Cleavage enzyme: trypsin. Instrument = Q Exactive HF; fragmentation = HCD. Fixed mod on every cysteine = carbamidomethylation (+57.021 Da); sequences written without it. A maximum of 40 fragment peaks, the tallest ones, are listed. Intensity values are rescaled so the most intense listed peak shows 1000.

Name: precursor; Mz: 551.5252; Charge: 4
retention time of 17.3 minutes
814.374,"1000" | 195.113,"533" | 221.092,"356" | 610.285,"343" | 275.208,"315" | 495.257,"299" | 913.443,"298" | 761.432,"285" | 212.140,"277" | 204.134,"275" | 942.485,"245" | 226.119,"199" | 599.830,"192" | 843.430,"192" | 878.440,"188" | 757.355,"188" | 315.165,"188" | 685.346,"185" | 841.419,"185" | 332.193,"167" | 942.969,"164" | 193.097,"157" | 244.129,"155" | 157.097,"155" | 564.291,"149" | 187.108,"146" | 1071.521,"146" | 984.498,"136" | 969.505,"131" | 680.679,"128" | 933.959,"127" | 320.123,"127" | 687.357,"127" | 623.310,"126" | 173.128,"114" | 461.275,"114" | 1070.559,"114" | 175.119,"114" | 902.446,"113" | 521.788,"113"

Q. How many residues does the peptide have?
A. It has 20 residues.

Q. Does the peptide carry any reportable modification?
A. No modification to report.

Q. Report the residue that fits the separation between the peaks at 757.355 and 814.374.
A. Between the peaks lies a gap of 57.019, matching glycine (G), for which the residue mass is 57.021.

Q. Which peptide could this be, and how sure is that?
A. YGVQADRVDKSAVGFDYQGK
Conf.: near certain, 99%
Other possibilities: none

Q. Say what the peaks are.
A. 814.37 (y7) | 221.09 (b2) | 610.29 (y5) | 495.26 (y4) | 913.44 (y8) | 204.13 (y2) | 878.44 (y16++) | 757.36 (y6) | 315.17 (y3-NH3) | 332.19 (y3) | 193.10 (a2) | 244.13 (internal DK) | 157.10 (internal GV) | 187.11 (y2-NH3) | 1071.52 (y10) | 680.68 (y19+++) | 933.96 (y17-NH3++) | 320.12 (internal GFD)

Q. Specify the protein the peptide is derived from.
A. Src substrate cortactin (CTTN, Q14247), residues 162 to 181.

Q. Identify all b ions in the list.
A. b2.

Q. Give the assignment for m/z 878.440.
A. The ion observed at m/z 878.440 is y16++. It represents the last 16 residues (ADRVDKSAVGFDYQGK), charge 2+.